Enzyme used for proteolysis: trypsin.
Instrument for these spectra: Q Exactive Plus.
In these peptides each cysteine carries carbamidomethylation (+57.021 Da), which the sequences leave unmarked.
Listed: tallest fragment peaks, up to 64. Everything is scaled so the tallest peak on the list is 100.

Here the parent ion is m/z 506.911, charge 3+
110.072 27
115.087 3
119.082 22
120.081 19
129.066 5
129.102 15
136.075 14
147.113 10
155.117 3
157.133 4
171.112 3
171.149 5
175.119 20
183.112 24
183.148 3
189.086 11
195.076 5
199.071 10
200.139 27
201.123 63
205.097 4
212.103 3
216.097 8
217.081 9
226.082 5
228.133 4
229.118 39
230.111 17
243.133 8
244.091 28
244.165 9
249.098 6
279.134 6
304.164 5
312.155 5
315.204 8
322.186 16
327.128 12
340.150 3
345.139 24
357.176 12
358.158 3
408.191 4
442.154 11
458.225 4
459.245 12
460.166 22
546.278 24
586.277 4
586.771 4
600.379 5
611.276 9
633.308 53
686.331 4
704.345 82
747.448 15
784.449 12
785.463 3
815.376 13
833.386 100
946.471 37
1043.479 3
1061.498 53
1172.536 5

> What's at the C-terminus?
R (arginine).

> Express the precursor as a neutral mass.
From (m/z − 1.00728) × 3 we get 1517.711 Da.

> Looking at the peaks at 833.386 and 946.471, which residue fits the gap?
A residue mass of 113.084, that of leucine or isoleucine (L/I), matches the observed gap of 113.085.

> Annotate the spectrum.
833.386,y7
704.345,y6
201.123,a2
1061.498,y9
633.308,y5
229.118,b2
946.471,y8
244.091,internal QD
110.072,Imm-H
546.278,y4
345.139,internal DTQ
460.166,internal DTQD
175.119,y1
120.081,Imm-F
230.111,internal TQ
322.186,y2
815.376,b7
327.128,internal DTQ-H2O
357.176,internal QDI
459.245,y3
189.086,internal DT-CO
199.071,internal DT-H2O
217.081,internal DT
243.133,internal IE
216.097,internal QD-CO
312.155,b3-H2O
1172.536,y10-NH3
586.771,y10-NH3++
408.191,y7-H2O++
686.331,b6
586.277,y10-H2O++
458.225,b4
340.150,internal DIE-H2O
1043.479,y9-H2O
212.103,internal TQ-H2O
358.158,internal DIE

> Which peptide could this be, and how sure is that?
1. IDTQDIEASSHFR	0.99

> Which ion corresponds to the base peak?
The m/z 833.386 peak is y7, meaning the last 7 residues (EASSHFR), charge 1+.

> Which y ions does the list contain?
y1, y2, y3, y4, y5, y6, y7, y8 and y9.